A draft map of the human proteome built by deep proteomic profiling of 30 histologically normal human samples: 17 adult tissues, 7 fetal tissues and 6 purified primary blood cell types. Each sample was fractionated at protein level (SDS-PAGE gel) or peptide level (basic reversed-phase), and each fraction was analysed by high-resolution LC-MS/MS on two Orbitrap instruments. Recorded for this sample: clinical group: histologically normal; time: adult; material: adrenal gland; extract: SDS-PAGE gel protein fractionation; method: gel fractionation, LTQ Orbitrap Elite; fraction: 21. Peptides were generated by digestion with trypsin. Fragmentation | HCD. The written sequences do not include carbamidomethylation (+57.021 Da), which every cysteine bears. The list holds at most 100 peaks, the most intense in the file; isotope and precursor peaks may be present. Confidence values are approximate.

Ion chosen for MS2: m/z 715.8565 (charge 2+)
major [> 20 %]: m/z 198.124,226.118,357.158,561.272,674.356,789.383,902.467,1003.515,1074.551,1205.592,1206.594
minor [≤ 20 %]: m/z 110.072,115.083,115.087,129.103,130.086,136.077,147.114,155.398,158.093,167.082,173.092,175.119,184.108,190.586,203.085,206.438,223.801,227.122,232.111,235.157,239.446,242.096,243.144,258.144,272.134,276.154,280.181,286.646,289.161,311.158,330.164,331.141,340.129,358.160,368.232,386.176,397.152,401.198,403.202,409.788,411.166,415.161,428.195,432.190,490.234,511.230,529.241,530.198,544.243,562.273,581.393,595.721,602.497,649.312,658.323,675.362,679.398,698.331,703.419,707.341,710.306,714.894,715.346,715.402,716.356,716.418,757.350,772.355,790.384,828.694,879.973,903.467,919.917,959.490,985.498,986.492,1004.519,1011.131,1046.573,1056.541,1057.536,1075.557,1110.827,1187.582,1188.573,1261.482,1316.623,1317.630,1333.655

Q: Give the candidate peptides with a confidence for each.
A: PQMATLDIASNNR 99%

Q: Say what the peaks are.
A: 226.12 b2 | 1205.59 y11 | 1074.55 y10 | 1003.52 y9 | 674.36 y6 | 789.38 y7 | 902.47 y8 | 357.16 b3 | 198.12 a2 | 561.27 y5 | 1206.59 y11 M+1 | 1333.66 y12 | 175.12 y1 | 428.20 b4 | 658.32 y12-H2O 2+ | 1316.62 y12-NH3 | 1004.52 y9 M+1 | 1075.56 y10 M+1 | 490.23 y4 | 1187.58 y11-H2O | 903.47 y8 M+1 | 675.36 y6 M+1 | 544.24 y5-NH3 | 511.23 b5-H2O | 790.38 y7 M+1 | 331.14 internal QMA | 1056.54 y10-H2O | 757.35 b7 | 1317.63 y12-NH3 M+1 | 985.50 y9-H2O | 227.12 b2 M+1 | 358.16 b3 M+1 | 330.16 internal TLD | 403.20 y3 | 272.13 y2-NH3 | 158.09 y1-NH3 | 340.13 b3-NH3 | 386.18 y3-NH3 | 562.27 y5 M+1 | 707.34 p-NH3 2+ | 529.24 b5 | 1057.54 y10-H2O M+1 | 432.19 internal QMAT | 411.17 b4-NH3 | 203.09 internal MA | 173.09 internal AT | 772.36 y7-NH3 | 289.16 y2

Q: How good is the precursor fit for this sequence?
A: The error is +0.1 ppm relative to the theoretical m/z of 715.8565.

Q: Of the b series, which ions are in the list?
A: b2, b3, b4, b5 and b7.

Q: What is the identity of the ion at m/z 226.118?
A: m/z 226.118, ion b2, the first 2 residues (PQ), charge 1+.